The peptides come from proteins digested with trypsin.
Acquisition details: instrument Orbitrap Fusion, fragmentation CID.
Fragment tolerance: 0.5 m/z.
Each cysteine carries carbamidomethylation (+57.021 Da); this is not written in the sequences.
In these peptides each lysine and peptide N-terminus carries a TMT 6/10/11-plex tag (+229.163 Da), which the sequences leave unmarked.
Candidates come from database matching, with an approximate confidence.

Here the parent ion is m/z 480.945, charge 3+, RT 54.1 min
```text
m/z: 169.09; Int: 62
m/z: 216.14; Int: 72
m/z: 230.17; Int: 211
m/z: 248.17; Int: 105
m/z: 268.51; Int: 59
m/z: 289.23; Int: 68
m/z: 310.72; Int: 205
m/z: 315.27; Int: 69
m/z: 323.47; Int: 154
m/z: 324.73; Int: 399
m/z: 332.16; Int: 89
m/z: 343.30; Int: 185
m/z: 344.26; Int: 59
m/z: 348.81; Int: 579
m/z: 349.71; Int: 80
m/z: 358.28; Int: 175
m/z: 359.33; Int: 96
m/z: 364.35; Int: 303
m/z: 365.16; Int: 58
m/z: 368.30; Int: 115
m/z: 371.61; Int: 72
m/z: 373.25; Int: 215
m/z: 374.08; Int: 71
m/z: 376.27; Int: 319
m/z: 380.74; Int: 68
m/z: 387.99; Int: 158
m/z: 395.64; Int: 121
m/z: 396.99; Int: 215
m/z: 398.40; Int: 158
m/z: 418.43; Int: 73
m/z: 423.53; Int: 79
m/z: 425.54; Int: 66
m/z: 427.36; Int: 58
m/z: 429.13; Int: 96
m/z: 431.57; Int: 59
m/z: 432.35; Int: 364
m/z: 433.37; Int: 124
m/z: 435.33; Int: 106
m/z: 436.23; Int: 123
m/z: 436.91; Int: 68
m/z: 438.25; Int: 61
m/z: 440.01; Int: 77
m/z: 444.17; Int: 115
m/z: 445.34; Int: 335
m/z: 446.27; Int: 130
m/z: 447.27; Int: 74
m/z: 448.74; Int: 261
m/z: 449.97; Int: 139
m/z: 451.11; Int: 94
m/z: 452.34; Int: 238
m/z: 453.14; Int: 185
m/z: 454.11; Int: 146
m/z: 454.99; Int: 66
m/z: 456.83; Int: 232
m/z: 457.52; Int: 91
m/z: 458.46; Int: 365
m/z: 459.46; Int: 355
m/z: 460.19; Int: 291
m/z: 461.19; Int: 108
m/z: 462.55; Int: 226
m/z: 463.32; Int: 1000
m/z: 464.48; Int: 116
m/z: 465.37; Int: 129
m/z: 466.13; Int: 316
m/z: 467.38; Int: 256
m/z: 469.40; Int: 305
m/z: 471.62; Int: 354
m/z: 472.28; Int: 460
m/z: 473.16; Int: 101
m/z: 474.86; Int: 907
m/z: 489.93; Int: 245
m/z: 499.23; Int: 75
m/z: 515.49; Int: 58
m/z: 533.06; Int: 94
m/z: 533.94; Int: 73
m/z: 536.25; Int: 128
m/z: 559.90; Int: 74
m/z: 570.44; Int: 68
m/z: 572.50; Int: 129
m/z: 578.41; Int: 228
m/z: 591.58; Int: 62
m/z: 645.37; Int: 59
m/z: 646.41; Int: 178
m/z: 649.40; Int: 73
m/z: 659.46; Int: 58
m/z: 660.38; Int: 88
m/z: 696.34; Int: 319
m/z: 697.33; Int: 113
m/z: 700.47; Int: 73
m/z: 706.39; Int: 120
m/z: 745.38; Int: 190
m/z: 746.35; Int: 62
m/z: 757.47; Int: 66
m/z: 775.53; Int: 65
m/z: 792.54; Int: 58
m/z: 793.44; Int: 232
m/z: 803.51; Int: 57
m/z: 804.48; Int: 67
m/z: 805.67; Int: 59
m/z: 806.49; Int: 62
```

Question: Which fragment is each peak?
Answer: 376.27 -> y_1 +K, 463.32 -> y_2 +S, 578.41 -> y_3 +D, 649.40 -> y_4 +A, 706.39 -> y_5 +G, 793.44 -> y_6 +S, 343.30 -> b_1 +L, 324.73 -> b_4 2+ +HPA, 368.30 -> b_5 2+ +S, 792.54 -> b_6 +G, 432.35 -> b_7 2+ +A, 489.93 -> b_8 2+ +D, 358.28 -> y_1-H2O, 315.27 -> a_1, 452.34 -> a_2, 474.86 -> prec-H2O 3+, 464.48 -> y_2 iso1

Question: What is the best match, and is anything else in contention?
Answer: LHPASGADSK (firm)

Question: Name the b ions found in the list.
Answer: b1, b4, b5, b6, b7 and b8.

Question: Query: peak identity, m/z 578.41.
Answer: m/z 578.41 is assigned as y_3, that is, the last 3 residues (DSK), charge 1+.